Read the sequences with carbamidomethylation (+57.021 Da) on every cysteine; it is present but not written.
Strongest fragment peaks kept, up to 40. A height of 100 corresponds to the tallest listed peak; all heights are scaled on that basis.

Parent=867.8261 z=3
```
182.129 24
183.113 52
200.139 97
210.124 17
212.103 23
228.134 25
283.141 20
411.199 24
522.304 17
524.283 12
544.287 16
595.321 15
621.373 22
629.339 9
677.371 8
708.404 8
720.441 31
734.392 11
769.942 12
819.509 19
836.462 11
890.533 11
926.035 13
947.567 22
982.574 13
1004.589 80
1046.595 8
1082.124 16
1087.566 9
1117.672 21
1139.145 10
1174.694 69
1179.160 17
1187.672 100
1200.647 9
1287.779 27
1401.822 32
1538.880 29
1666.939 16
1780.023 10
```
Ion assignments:
y4: 522.304
y5: 621.373
y6: 720.441
y7: 819.509
y9: 947.567
y10: 1004.589
y11: 1117.672
y12: 1174.694
y13: 1287.779
y14: 1401.822
y15: 1538.880
y15++: 769.942
y16: 1666.939
y17: 1780.023
y18++: 926.035
y19++: 982.574
y21++: 1082.124
y22++: 1139.145
y23++: 1187.672
b2: 228.134
b11: 1200.647
y23-NH3++: 1179.160
b2-H2O: 210.124
a2: 200.139
internal PN: 212.103
internal PNA: 283.141
internal PNAQ: 411.199
internal PNAQL: 524.283
internal PNAQLA: 595.321
Top candidate: QVPNAQLALQHNLGLGGAVVVALYR (99%)
PTMs: none
Molecular formula: C117H193N35O32
Theoretical neutral mass: 2600.4551 Da
Matched intensity: 83%
Bond coverage: 18 of 24
Precursor neutral mass: 2600.456 Da
Residues the ladder does not order: Q1-V2, A5-Q6, G17-A18, A22-R25

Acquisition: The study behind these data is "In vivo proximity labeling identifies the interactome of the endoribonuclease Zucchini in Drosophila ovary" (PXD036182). The sample was taken from Drosophila melanogaster. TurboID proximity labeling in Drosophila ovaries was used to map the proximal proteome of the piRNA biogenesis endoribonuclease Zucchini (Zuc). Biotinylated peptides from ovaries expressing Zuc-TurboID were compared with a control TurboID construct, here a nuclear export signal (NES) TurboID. Sample conditions: material: ovary; genotype: transgenic Zucchini-TurboID; treatment: bait: Zucchini-TurboID; extract: streptavidin-enriched biotinylated peptides. For digestion, trypsin was used. Spectra from Orbitrap Eclipse, fragmentation method HCD.